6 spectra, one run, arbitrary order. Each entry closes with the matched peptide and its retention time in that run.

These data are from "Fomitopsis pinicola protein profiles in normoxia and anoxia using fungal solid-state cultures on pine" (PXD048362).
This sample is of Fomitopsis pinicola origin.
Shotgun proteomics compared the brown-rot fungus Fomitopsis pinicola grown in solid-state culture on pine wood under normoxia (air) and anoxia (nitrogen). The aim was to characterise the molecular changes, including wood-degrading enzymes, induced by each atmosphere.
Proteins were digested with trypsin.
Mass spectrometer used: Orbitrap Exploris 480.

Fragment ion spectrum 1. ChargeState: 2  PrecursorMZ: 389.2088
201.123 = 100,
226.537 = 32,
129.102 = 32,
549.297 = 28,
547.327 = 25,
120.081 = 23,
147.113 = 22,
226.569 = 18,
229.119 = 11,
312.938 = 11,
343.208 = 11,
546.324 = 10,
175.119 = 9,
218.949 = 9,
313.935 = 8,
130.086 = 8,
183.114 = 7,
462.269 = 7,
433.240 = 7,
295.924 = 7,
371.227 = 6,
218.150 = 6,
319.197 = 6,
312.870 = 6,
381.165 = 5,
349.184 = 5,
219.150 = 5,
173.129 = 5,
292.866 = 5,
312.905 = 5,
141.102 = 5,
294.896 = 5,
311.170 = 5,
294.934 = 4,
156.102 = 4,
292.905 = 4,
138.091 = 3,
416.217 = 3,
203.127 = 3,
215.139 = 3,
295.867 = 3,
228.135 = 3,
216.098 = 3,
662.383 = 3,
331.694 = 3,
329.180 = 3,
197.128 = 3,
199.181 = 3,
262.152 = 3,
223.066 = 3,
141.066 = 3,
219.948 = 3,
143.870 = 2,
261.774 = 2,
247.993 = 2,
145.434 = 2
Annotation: y1 +R (175.119); y2 +S (262.152); y3 +S (349.184); y4 +L (462.269); y5 +S (549.297); y6 +L (662.383); y6++ (331.694); b2 +DL (229.119); a2 (201.123)
Top hit: DLSLSSR
Confidence: firm
Recorded at 27.5 min

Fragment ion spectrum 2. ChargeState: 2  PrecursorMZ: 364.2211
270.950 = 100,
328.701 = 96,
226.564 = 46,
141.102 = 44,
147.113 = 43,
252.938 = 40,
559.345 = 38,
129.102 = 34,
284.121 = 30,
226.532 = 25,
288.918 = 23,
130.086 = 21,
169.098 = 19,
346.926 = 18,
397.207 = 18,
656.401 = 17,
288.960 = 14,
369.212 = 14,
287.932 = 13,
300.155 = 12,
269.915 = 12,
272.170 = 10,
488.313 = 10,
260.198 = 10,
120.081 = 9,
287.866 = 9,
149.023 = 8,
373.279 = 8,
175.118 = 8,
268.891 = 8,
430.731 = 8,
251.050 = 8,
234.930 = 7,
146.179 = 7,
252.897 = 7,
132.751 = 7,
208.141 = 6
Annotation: y1 +K (147.113); y2 +L (260.198); y3 +I (373.279); y4 +D (488.313); y5 +A (559.345); y6 +P (656.401); y6++ (328.701); b2 +AP (169.098); y1-H2O (129.102); y1-NH3 (130.086); a2 (141.102); internal ADI (300.155); internal PADI (397.207)
Top hit: APADILK
Confidence: firm
Recorded at 27.9 min

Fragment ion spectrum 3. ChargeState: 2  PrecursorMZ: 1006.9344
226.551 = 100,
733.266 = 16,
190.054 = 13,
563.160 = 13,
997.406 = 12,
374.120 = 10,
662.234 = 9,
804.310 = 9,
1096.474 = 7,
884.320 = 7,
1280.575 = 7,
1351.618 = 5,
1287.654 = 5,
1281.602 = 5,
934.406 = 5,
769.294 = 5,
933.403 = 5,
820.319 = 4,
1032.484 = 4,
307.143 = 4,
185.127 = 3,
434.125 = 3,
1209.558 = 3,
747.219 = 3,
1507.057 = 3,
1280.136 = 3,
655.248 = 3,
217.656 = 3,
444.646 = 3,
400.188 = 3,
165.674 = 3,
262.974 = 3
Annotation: y2 +C(+57.02)K (307.143); y6 (655.248); y7 +N (769.294); y8 +D (884.320); y9 +I (997.406); y10 +V (1096.474); y11 +L (1209.558); y12 +A (1280.575); y13 +A (1351.618); b1 +(+42.01)-M(+15.99) (190.054); b3 +ED (434.125); b4 +E (563.160); b5 +V (662.234); b6 +A (733.266); b7 +A (804.310); y8-CH4SO (820.319); y9-CH4SO (933.403); internal AL (185.127); internal EDE (374.120); y9-CH4SO iso1 (934.406)
Top hit: (+42.01)-M(+15.99)EDEVAALVIDNGSGM(+15.99)C(+57.02)K
Confidence: firm
Recorded at 84.8 min

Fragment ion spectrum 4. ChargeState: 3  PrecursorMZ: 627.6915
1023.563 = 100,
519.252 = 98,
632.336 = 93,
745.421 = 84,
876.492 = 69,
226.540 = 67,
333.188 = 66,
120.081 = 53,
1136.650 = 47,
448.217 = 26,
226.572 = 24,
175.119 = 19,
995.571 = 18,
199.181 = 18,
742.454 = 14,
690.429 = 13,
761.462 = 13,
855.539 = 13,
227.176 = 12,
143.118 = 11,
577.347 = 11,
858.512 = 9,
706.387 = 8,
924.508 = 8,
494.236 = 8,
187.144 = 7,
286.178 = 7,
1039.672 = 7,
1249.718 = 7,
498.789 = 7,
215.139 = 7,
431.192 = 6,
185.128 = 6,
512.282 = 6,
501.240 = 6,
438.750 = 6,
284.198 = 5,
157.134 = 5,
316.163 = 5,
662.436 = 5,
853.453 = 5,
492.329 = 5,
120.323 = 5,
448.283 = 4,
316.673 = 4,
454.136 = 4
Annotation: y1 +R (175.119); y3 +GT (333.188); y4 +D (448.217); y5 +A (519.252); y6 +I (632.336); y6++ (316.673); y7 +L (745.421); y8 +I (858.512); b3 +AVI (284.198); b6 +VHG (577.347); b7 +L (690.429); b8 +A (761.462); b9 +D (876.492); b9++ (438.750); b10 +F (1023.563); b10++ (512.282); b11 +I (1136.650); b12 +L (1249.718); y3-NH3 (316.163); y4-NH3 (431.192); y5-H2O (501.240); a2 (143.118); a7 (662.436); a10 (995.571); internal LA-CO (157.134); internal LA (185.128); internal IL-CO (199.181); internal IL (227.176); Imm-F (120.081)
Top hit: AVIVHGLADFILIADGTR
Confidence: firm
Recorded at 92.4 min

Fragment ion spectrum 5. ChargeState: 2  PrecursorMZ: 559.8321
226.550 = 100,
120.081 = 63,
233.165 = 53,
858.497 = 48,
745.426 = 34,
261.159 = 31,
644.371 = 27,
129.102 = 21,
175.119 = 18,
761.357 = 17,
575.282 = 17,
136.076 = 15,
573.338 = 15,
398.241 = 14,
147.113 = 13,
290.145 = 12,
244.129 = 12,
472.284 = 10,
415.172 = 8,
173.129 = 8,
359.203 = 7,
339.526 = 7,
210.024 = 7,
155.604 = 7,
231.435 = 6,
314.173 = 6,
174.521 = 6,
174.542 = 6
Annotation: y1 +R (175.119); y3 +SP (359.203); y4 +L (472.284); y5 +T (573.338); y6 +A (644.371); y7 +T (745.426); y8 +L (858.497); b2 +FL (261.159); y6-NH3++ (314.173); a2 (233.165); Imm-F (120.081)
Top hit: FLLTATLSPR
Confidence: firm
Recorded at 67.7 min

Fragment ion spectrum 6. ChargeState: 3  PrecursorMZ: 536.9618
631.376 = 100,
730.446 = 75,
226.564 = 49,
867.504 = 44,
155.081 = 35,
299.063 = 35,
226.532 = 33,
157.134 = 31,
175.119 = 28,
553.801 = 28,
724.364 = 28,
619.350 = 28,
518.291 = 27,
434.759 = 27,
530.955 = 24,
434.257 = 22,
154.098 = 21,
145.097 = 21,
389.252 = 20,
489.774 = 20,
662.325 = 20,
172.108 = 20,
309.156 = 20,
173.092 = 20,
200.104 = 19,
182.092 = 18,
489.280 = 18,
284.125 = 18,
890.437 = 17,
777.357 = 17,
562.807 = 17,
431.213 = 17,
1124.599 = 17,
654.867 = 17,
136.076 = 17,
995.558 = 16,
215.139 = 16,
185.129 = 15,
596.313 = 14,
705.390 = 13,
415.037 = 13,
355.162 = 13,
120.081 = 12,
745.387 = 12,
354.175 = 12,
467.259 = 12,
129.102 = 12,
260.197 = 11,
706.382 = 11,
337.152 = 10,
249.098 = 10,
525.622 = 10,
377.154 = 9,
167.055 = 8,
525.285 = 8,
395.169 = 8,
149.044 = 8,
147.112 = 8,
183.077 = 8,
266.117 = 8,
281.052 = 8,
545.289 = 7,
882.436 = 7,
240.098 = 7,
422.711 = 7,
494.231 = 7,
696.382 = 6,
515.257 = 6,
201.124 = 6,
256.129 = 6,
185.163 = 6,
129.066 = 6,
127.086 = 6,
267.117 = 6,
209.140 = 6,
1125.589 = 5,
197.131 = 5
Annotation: y1 +R (175.119); y3 +TL (389.252); y4 +E (518.291); y5 +L (631.376); y6 +V (730.446); y7 +H (867.504); y7++ (434.257); y8 +Q (995.558); y9 +E (1124.599); y9++ (562.807); y10++ +I (619.350); y11++ +A (654.867); y12++ +T (705.390); b2 +QA (200.104); y8-H2O++ (489.280); y8-NH3++ (489.774); y9-H2O++ (553.801); y12-H2O++ (696.382); b2-H2O (182.092); b2-NH3 (183.077); b3-NH3 (284.125); b4-H2O (354.175); b4-NH3 (355.162); b5-H2O (467.259); b7-H2O (724.364); b8-H2O++ (431.213); a2 (172.108); parent-H2O+++ (530.955); internal AT-CO (145.097); internal AT-H2O (155.081); internal AI-CO (157.134); internal AT (173.092); internal AI (185.129); internal TL (215.139); internal EQH-H2O (377.154); internal EQH (395.169)
Top hit: QATAIEQHVLETLR
Confidence: firm
Recorded at 57.1 min